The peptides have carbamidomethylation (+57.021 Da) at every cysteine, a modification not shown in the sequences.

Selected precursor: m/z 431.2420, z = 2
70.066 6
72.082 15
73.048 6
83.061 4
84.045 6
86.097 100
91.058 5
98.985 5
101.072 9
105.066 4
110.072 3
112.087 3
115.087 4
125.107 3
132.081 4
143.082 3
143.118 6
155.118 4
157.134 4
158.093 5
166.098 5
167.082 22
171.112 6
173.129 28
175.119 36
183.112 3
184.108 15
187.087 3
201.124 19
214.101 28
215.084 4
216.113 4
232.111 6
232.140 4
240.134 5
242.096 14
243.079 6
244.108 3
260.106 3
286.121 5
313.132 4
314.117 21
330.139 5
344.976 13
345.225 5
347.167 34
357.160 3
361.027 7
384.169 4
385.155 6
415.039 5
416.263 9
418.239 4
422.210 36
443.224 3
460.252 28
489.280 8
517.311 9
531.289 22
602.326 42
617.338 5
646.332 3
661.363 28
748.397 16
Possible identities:
1) LSGSTALGR 0.99
Formula: C35H64N12O13; Backbone bonds with an ion: 7 of 8; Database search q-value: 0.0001; Protein's organism: Frankia alni; Measured neutral mass: 860.469 Da
Peak assignments: y_1+ = 175.119; y_2+ = 232.140; y_3+ = 345.225; y_4+ = 416.263; y_5+ = 517.311; y_7+ = 661.363; y_8+ = 748.397; b_2+ = 201.124; y_1-NH3+ = 158.093; b_2-H2O+ = 183.112; b_3-H2O+ = 240.134; a_2+ = 173.129; L/I immonium = 86.097; R-NH3 immonium = 112.087
Probable second peptide in the scan: QMAAIGDR (2+), giving b_2+ = 260.106; y_3+ = 347.167; y_4+ = 460.252; y_5+ = 531.289; y_6+ = 602.326

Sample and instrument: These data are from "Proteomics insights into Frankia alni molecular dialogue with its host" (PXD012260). The sample originates from Frankia alni ACN14a. Proteins briefly run into SDS-PAGE, excised as a single band, trypsin-digested; peptides analysed by nanoLC-MS/MS on a Q Exactive HF. Conditions of this sample: strain: ACN14a. The digestion used trypsin.